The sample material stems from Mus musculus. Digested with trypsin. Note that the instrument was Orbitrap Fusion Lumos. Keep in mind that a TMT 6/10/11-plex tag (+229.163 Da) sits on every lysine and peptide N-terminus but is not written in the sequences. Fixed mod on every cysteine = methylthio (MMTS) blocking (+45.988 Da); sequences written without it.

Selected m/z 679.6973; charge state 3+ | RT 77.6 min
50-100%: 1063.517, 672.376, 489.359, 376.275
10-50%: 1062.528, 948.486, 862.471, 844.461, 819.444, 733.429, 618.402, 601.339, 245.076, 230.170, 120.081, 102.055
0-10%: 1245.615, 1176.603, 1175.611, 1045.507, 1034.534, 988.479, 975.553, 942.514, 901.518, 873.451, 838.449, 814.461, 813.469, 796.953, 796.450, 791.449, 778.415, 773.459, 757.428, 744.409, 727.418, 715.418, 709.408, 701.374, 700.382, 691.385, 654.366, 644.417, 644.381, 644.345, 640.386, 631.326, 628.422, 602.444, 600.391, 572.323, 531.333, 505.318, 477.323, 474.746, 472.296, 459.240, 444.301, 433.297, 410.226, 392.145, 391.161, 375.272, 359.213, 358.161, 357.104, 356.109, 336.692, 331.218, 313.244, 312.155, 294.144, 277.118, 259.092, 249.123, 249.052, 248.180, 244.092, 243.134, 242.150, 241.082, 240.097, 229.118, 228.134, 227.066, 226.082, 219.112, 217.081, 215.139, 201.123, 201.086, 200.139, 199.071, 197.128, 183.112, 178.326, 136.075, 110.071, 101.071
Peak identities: 376.28 [y(1) +K], 489.36 [y(2) +I], 618.40 [y(3) +E], 733.43 [y(4) +D], 862.47 [y(5) +E], 975.55 [y(6) +I], 359.21 [b(1) +E], 472.30 [b(2) +L], 601.34 [b(3) +Q[+0.9840]], 672.38 [b(4) +A], 819.44 [b(5) +F], 948.49 [b(6) +E], 1062.53 [b(7) +N], 1175.61 [b(8) +I], 600.39 [y(3)-H2O], 715.42 [y(4)-H2O], 844.46 [y(5)-H2O], 654.37 [b(4)-H2O], 1045.51 [b(7)-NH3], 331.22 [a(1)], 444.30 [a(2)], 644.38 [a(4)], 791.45 [a(5)], 1034.53 [a(7)], 200.14 [NI-CO internal], 201.09 [Q[+0.9840]A internal], 215.14 [LQ[+0.9840]-CO internal], 217.08 [ED-CO internal], 219.11 [AF internal], 226.08 [EN-H2O internal], 227.07 [ED-H2O internal], 228.13 [NI internal], 243.13 [LQ[+0.9840] internal], 244.09 [EN internal], 245.08 [ED internal], 249.12 [FE-CO internal], 277.12 [FE internal], 358.16 [IED internal], 391.16 [FEN internal], 102.06 [imm E], 120.08 [imm F], 230.17 [tag ion]
Proposed sequence: ELQ[+0.9840]AFENIEDEIK
Confidence in the match: confident, 99%
Calculated mass: 2036.0719 Da; Matched intensity: 70%; Cleavages seen: 12 of 12; Organism: Mus musculus; Measured neutral mass: 2036.070 Da; Residues the ladder does not order: none